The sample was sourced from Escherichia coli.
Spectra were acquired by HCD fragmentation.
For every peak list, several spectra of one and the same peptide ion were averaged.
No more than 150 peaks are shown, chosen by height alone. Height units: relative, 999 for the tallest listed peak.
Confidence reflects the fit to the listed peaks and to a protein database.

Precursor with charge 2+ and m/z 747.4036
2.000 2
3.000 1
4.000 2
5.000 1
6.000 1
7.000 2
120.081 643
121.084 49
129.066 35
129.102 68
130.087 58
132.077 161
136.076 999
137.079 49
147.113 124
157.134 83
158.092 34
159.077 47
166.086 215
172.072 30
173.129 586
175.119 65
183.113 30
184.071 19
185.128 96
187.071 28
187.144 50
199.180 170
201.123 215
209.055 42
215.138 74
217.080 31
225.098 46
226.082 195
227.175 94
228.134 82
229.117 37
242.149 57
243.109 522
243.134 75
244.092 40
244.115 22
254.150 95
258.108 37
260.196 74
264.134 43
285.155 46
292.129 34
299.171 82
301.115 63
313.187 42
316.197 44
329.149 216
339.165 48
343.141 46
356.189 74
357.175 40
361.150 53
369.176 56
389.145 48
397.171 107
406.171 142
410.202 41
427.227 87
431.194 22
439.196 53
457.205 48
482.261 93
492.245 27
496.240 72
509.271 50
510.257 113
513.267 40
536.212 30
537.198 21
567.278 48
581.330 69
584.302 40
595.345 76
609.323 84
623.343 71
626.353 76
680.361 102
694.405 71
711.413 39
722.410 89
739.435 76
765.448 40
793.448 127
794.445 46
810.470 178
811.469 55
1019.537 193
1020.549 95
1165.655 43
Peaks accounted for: y1+ at 166.086; y2+ at 329.149; y3+ at 457.205; b2+ at 227.175; b7+ at 739.435; b8+ at 810.470; b11+ at 1165.655; y3-H2O+ at 439.196; b5-H2O+ at 509.271; b5-NH3+ at 510.257; b6-NH3+ at 623.343; b7-NH3+ at 722.410; b8-NH3+ at 793.448; a2+ at 199.180; internal-LGN at 285.155; internal-AIN at 299.171; internal-GNE at 301.115; internal-NEL-H2O at 339.165; internal-INQ at 356.189; internal-NEL at 357.175; internal-NQY at 406.171; internal-AINQ at 427.227; immonium F at 120.081; immonium Y at 136.076; immonium F isotope at 121.084; immonium Y isotope at 137.079; b8-NH3+ isotope at 794.445; b8+ isotope at 811.469
Possible identities:
* LLGNELVAINQYF, probability 99%
Modified residues: none; Formula: C70H108N16O20; Share of listed intensity explained: 45%; Bond coverage: 6 of 12; Source protein: Bacterioferritin (bfr, P0ABD3); Position in protein: 14-26